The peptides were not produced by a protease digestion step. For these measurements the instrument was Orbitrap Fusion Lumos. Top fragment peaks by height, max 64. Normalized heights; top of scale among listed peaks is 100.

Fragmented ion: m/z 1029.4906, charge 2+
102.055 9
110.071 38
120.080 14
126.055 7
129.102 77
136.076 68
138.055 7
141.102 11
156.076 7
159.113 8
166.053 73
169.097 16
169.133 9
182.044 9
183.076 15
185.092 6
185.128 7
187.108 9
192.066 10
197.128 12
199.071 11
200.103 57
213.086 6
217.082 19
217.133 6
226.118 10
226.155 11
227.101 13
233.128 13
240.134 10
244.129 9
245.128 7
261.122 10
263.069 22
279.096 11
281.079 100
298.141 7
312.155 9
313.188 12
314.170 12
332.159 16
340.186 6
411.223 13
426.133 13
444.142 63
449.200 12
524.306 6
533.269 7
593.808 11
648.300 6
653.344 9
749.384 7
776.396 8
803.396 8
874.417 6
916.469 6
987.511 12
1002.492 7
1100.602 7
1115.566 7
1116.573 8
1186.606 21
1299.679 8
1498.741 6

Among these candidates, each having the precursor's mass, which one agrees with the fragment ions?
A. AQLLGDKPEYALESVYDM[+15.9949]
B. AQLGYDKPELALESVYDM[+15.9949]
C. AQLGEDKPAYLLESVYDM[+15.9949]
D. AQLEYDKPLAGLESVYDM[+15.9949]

Answer: B (AQLGYDKPELALESVYDM[+15.9949]). Totals of matched b and y ions: 9 for A, 13 for B, 8 for C and 8 for D.

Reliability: almost certain
Peak identities:
ion	m/z
E immonium	102.055
Y immonium	136.076
int(SV-CO)	159.113
y1	166.053
int(SV-H2O)	169.097
b2-NH3	183.076
int(LA)	185.128
int(SV)	187.108
b2	200.103
y2-CH4SO	217.082
int(KP)	226.155
int(PE)	227.101
int(DK)	244.129
y2-H2O	263.069
int(YD)	279.096
y2	281.079
b3	313.188
int(ELA)	314.170
int(PEL)	340.186
int(PELA)	411.223
y3-H2O	426.133
y3	444.142
int(LGYD)	449.200
int(PELAL)	524.306
b5	533.269
b11^2	593.808
b6	648.300
b14-H2O^2	749.384
b7	776.396
b9	1002.492
b10	1115.566
b10+i	1116.573
b11	1186.606
b12	1299.679
b14-NH3	1498.741